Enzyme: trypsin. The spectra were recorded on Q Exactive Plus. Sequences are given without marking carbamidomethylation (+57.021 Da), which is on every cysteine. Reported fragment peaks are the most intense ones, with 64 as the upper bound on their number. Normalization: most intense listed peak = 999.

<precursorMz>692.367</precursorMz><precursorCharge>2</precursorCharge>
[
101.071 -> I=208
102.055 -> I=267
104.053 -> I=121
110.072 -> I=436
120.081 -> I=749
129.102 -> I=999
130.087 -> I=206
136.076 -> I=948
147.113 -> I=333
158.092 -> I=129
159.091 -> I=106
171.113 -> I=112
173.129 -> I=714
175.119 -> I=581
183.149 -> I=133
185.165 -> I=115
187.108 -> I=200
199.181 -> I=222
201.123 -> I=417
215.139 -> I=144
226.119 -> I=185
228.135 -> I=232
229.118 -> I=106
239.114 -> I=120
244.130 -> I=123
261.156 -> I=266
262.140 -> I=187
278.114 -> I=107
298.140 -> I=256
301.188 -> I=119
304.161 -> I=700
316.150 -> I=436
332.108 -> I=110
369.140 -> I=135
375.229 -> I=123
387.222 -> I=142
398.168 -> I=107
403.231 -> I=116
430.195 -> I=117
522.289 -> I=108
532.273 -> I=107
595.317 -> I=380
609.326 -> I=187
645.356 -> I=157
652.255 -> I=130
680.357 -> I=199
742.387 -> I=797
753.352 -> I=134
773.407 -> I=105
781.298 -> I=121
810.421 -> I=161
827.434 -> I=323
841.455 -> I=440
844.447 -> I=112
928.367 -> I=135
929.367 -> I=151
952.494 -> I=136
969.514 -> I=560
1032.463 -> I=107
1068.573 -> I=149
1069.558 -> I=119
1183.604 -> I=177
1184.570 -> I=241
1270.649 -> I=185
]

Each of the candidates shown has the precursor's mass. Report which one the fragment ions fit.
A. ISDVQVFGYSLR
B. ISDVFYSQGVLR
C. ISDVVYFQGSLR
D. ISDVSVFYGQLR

A fits best.

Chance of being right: 99%
Labelled peaks: imm. Q 101.071 | imm. F 120.081 | imm. Y 136.076 | y1-NH3 158.092 | a2 173.129 | y1 175.119 | b2 201.123 | int VQ 228.135 | b3-H2O 298.140 | b3 316.150 | y3 375.229 | int SDVQ 430.195 | y5 595.317 | y6 742.387 | y7 841.455 | y8-NH3 952.494 | y8 969.514 | y9 1068.573 | y10 1183.604 | y11 1270.649
Further peaks fit a co-eluting peptide: THNSALEYNIFEGMECR, 3+, precursor 690.97. Ions: b2 239.114 | y5 652.255 | b7 753.352 | y6 781.298 | y7 928.367